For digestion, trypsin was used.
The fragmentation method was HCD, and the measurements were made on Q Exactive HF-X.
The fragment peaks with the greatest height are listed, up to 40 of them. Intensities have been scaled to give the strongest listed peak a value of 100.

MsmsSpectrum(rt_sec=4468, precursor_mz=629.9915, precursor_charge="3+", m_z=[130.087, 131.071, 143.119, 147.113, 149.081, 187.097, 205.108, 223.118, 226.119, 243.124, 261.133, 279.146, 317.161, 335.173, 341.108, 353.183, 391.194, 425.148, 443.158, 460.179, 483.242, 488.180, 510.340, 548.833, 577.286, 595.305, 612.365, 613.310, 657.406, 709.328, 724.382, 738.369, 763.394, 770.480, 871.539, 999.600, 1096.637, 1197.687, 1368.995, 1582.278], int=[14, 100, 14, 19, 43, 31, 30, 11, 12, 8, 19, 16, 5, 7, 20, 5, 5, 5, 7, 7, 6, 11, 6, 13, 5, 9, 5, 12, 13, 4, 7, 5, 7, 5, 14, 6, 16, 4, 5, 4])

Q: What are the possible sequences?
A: {"EDNFQGTPQTLFHLLK": 0.99}

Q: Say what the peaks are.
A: 130.087 (y1-NH3) | 147.113 (y1) | 341.108 (b3-H2O) | 488.180 (b4-H2O) | 510.340 (y4) | 548.833 (y9 2+) | 657.406 (y5) | 724.382 (internal-PQTLFH) | 770.480 (y6) | 871.539 (y7) | 999.600 (y8) | 1096.637 (y9) | 1197.687 (y10)

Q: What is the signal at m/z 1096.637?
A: m/z 1096.637 is labelled y9, which refers to the last 9 residues (PQTLFHLLK), charge 1+.

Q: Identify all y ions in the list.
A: y1, y4, y5, y6, y7, y8, y9 and y10.